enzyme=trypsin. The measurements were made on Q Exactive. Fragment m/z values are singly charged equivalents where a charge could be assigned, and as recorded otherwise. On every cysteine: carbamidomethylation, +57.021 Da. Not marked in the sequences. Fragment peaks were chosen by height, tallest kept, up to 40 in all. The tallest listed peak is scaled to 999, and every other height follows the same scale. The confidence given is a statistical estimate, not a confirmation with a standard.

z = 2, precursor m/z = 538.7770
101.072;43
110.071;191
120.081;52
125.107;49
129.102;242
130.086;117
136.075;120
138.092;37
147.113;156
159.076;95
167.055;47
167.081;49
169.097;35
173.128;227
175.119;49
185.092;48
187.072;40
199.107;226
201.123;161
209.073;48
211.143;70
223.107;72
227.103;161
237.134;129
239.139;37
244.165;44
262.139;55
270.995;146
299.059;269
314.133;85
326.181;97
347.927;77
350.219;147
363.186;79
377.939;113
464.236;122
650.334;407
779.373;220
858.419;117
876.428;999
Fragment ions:
129.10	y1-H2O+
130.09	y1-NH3+
147.11	y1+
167.08	int SP-H2O
173.13	a2+
185.09	int SP
199.11	int PE-CO
201.12	b2+
227.10	int PE
262.14	y2+
314.13	int SPE
363.19	y3+
464.24	y4+
650.33	y6+
779.37	y7+
858.42	y8-H2O+
876.43	y8+
Hits:
  LSPESVTTDK - secure
PTMs: none | Monoisotopic mass: 1075.5397 Da | Precursor error: -0.3 ppm | Intensity explained: 63% | Bonds covered: 7 of 9